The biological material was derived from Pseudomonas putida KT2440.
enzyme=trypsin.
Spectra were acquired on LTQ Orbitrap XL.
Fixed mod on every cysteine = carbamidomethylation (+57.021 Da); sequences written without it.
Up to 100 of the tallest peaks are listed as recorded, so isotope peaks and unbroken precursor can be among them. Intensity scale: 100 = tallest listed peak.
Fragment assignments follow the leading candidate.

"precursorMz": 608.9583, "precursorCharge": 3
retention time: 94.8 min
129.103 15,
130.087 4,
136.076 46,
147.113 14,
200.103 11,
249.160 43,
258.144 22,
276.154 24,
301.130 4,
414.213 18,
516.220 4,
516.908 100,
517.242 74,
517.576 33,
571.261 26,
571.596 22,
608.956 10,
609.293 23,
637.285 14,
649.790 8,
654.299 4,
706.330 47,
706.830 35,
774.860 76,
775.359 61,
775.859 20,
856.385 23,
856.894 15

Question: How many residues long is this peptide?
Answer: Its length is 14 residues.

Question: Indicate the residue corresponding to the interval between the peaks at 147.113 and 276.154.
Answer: The two peaks differ by 129.041; this matches glutamate (E), residue mass 129.043.

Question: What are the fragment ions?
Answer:
y1 +K	147.113
y2 +E	276.154
y10++	649.790
y11++ +I	706.330
y12++ +H	774.860
y12+++	516.908
y13++ +Y	856.385
y13+++	571.261
b3 +IYH	414.213
b10++	654.299
y1-H2O	129.103
y1-NH3	130.087
y2-H2O	258.144
a2	249.160
precursor+++	608.956
int(YH)	301.130
imm(Y)	136.076
y12+++ M+1	517.242
y12+++ M+2	517.576
y13+++ M+1	571.596
y11++ M+1	706.830
y12++ M+1	775.359
y12++ M+2	775.859
y13++ M+1	856.894

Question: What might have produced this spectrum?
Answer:
1) IYHIDRGYECIEEK (confidence 0.99)